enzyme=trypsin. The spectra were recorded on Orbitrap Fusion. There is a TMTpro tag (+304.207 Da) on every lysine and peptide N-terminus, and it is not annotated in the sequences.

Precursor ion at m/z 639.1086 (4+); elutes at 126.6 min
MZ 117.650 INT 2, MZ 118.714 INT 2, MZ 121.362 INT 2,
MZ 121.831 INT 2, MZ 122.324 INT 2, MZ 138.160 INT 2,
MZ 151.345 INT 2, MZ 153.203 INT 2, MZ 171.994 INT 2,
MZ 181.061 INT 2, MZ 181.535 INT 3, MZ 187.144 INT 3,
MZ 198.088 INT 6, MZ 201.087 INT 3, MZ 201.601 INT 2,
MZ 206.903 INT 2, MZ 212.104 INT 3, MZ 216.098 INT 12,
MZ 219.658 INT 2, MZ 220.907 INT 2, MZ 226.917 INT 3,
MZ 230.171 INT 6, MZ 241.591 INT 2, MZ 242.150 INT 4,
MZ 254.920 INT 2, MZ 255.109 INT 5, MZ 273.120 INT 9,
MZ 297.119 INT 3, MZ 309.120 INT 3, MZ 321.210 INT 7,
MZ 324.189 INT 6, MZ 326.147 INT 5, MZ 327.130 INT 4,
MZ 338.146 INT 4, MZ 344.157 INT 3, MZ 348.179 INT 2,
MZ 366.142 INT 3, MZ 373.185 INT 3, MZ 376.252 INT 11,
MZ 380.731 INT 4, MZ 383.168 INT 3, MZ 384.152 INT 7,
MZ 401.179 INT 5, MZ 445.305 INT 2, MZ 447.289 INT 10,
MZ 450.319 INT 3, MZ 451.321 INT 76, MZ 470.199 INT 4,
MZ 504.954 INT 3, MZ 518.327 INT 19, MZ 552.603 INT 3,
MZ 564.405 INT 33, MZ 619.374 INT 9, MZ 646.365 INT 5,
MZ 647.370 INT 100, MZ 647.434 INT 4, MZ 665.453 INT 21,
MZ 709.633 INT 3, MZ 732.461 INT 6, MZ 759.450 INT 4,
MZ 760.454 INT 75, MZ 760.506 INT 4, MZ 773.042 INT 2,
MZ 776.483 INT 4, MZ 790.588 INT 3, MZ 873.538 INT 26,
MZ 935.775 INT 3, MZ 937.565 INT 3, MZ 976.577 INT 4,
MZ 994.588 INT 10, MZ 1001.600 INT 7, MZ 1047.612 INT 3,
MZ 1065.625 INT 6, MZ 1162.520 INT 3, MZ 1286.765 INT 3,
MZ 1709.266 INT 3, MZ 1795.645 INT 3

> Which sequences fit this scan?
AAAELLQSQGSQAGGSQTLK (99%)

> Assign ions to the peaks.
  198.088 internal QS-H2O
  201.087 internal AE
  216.098 internal QS
  242.150 internal LQ
  255.109 internal SQG-H2O
  273.120 internal SQG
  326.147 internal QSQ-H2O
  344.157 internal QSQ
  376.252 b1
  401.179 internal QSQG
  447.289 b2
  451.321 y1
  518.327 b3
  564.405 y2
  619.374 a4
  647.370 b4
  665.453 y3
  732.461 a5
  760.454 b5
  776.483 y4-NH3
  873.538 b6
  937.565 y6
  976.577 y7-H2O
  994.588 y7
  1001.600 b7
  1047.612 y8-H2O
  1065.625 y8